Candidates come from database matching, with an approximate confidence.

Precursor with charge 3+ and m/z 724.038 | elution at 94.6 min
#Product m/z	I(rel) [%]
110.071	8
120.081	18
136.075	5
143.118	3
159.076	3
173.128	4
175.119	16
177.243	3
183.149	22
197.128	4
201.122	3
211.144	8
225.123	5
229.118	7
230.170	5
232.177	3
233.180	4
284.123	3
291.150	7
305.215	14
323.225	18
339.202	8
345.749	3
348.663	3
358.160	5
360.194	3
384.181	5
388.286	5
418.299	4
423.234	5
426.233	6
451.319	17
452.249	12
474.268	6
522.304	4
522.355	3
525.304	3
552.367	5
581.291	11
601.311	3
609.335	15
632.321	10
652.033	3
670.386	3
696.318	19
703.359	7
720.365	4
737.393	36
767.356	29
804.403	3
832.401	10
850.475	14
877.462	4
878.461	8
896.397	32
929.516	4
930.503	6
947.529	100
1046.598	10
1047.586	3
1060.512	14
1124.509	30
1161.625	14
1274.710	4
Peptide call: [TMTpro]-M[Oxidation]EN[Deamidated]AELDVPIQSVFTR
Confidence: 99%
Modified residues: a TMTpro tag on the N-terminus, oxidation on M1 and deamidation on N3
Intensity explained: 78%
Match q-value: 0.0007
From protein: Thrombospondin-1 (THBS1, P07996)
Position in protein: 174-189
Organism: Homo sapiens
Identified fragments:
120.081  Imm-F
175.119  y1
183.149  internal PI-CO
197.128  internal VP
201.122  internal LD-CO
211.144  internal PI
229.118  internal LD
305.215  whole tag
339.202  internal PIQ
358.160  internal ELD
360.194  y6-H2O^2
423.234  y3
426.233  internal PIQS
452.249  b1
474.268  y8^2
522.304  y4
525.304  internal PIQSV
581.291  b2
609.335  y5
632.321  b3-CH4SO
696.318  b3
703.359  b4-CH4SO
720.365  y6-NH3
737.393  y6
767.356  b4
832.401  b5-CH4SO
850.475  y7
896.397  b5
929.516  y8-H2O
930.503  y8-NH3
947.529  y8
1046.598  y9
1060.512  b7-CH4SO
1124.509  b7
1161.625  y10
1274.710  y11

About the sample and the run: The sample was sourced from Homo sapiens. Proteins were proteolysed with trypsin. Spectra were acquired by HCD fragmentation; the instrument was Orbitrap Exploris 480.